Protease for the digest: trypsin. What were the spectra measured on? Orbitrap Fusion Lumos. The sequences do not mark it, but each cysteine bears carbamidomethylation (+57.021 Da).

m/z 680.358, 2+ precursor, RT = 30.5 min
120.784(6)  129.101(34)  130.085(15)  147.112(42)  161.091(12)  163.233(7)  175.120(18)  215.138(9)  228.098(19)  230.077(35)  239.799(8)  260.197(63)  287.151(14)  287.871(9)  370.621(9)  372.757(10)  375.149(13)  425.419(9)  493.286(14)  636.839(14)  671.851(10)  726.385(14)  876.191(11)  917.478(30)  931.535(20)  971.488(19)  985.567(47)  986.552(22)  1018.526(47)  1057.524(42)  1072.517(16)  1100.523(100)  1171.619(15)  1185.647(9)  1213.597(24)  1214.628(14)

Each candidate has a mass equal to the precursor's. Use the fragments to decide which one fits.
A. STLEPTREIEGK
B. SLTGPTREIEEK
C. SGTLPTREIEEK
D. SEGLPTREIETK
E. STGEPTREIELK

Best fit: E

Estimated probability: 99%
Marked peaks: 147.112 = y1 | 260.197 = y2 | 985.567 = y8 | 493.286 = y8++ | 1171.619 = y10 | 636.839 = y11++ | 375.149 = b4 | 971.488 = b9 | 1100.523 = b10 | 1213.597 = b11 | 129.101 = y1-H2O | 130.085 = y1-NH3 | 228.098 = b3-H2O | 161.091 = a2 | 1072.517 = a10 | 671.851 = precursor-NH3++